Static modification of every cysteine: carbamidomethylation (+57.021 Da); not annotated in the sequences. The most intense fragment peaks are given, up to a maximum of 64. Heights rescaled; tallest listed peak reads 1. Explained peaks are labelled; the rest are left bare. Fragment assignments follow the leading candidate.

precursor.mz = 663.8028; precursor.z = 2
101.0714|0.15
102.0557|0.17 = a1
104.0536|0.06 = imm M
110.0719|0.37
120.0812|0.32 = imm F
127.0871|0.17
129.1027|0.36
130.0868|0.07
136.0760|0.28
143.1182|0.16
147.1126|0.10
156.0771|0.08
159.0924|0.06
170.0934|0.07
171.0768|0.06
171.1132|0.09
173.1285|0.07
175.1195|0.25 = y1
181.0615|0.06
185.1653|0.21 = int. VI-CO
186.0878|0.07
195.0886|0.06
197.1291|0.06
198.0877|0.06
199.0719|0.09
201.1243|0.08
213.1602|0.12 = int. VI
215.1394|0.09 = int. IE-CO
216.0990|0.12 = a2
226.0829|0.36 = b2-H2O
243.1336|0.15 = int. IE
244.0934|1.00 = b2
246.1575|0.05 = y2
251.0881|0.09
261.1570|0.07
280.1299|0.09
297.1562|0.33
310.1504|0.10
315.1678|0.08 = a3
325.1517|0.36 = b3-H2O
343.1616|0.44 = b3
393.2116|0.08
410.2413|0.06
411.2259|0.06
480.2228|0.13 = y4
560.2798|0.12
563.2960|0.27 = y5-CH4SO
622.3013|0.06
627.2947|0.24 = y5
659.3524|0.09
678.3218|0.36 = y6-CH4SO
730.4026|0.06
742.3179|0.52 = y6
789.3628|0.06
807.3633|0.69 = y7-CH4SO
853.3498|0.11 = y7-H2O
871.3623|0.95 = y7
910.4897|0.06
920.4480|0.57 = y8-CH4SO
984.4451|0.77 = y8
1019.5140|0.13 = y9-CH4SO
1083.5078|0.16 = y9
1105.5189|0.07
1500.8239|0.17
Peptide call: ENVIEDFSM(+15.99)AR
Assignment confidence: 0.99
Lower-ranked matches: none close
Molecular formula: C55H87N15O21S | Theoretical neutral mass: 1325.5922 Da | Error: -0.8 ppm | Share of listed intensity explained: 68% | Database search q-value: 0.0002

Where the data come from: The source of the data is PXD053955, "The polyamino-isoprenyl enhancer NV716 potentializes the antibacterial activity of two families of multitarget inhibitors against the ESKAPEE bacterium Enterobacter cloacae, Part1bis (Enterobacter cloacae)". In terms of species, the sample is from Enterobacter cloacae. Sample details: strain: ATCC 23355; material: cell lysate; extract: streptavidin enrichment of click-labelled proteins. Digestion enzyme: trypsin. Instrument = Q Exactive Plus. Fragment peaks have been charge-reduced to 1+ wherever their charge could be determined.